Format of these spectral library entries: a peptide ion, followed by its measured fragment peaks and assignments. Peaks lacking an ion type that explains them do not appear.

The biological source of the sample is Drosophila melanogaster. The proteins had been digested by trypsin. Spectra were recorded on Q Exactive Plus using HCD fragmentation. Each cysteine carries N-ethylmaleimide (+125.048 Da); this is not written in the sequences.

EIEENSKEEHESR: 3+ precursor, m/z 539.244
1. 175.119/0.048 [y1]
2. 215.139/0.567 [a2]
3. 216.134/0.026 [int SK]
4. 225.124/0.142 [b2-H2O]
5. 241.082/0.041 [int EE-H2O]
6. 243.134/0.085 [b2]
7. 259.092/0.057 [int EE]
8. 262.151/0.168 [y2]
9. 264.630/0.064 [y4++]
10. 320.146/0.086 [y5-H2O++]
11. 329.151/0.066 [y5++]
12. 354.166/0.086 [b3-H2O]
13. 384.668/0.025 [y6-H2O++]
14. 391.194/0.100 [y3]
15. 393.672/0.025 [y6++]
16. 415.521/0.066 [y10+++]
17. 457.719/0.074 [y7++]
18. 458.536/0.140 [y11+++]
19. 496.231/0.030 [y12+++]
20. 496.565/0.034 [y12+++ isotope]
21. 501.237/0.189 [y8++]
22. 528.253/0.113 [y4]
23. 533.241/1.000 [p-H2O+++]
24. 549.253/0.034 [y9-H2O++]
25. 549.745/0.084 [y9-NH3++]
26. 558.258/0.326 [y9++]
27. 613.773/0.203 [y10-H2O++]
28. 622.779/0.334 [y10++]
29. 657.294/0.070 [y5]
30. 678.295/0.357 [y11-H2O++]
31. 687.300/0.677 [y11++]
32. 743.843/0.035 [y12++]
33. 786.339/0.099 [y6]
34. 914.433/0.036 [y7]
35. 1001.464/0.028 [y8]
Probability: 99%

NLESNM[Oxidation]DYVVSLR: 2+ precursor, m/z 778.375
1. 136.076/0.062 [immonium Y]
2. 175.119/0.377 [y1]
3. 200.139/1.000 [a2]
4. 211.108/0.079 [b2-NH3]
5. 228.134/0.562 [b2]
6. 243.134/0.070 [int LE]
7. 288.203/0.122 [y2]
8. 339.165/0.052 [b3-H2O]
9. 340.149/0.096 [b3-NH3]
10. 357.177/0.360 [b3]
11. 375.235/0.625 [y3]
12. 474.304/0.411 [y4]
13. 573.371/0.222 [y5]
14. 736.436/0.173 [y6]
15. 746.375/0.093 [p-CH4SO++]
16. 851.465/0.178 [y7]
17. 934.500/0.052 [y8-CH4SO]
18. 998.497/0.138 [y8]
19. 1048.543/0.096 [y9-CH4SO]
20. 1112.539/0.155 [y9]
21. 1135.570/0.343 [y10-CH4SO]
22. 1199.575/0.492 [y10]
23. 1264.617/0.149 [y11-CH4SO]
24. 1311.592/0.051 [y11-NH3]
25. 1328.618/0.397 [y11]
Probability: 99%

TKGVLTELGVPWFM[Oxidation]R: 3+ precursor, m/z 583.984
1. 159.092/0.082 [immonium W]
2. 175.119/0.252 [y1]
3. 300.155/0.061 [int ELG]
4. 344.682/0.209 [y5-CH4SO++]
5. 376.681/0.979 [y5++]
6. 399.224/0.083 [int ELGV]
7. 405.225/0.137 [y3-CH4SO]
8. 469.223/0.242 [y3]
9. 591.304/0.135 [y4-CH4SO]
10. 655.303/0.212 [y4]
11. 688.357/0.938 [y5-CH4SO]
12. 706.389/0.107 [b13-NH3++]
13. 729.413/0.184 [b7]
14. 752.355/1.000 [y5]
15. 844.447/0.082 [y7-CH4SO]
16. 881.510/0.110 [b9-H2O]
17. 899.520/0.496 [b9]
18. 908.447/0.070 [y7]
19. 998.591/0.149 [b10]
Probability: 99%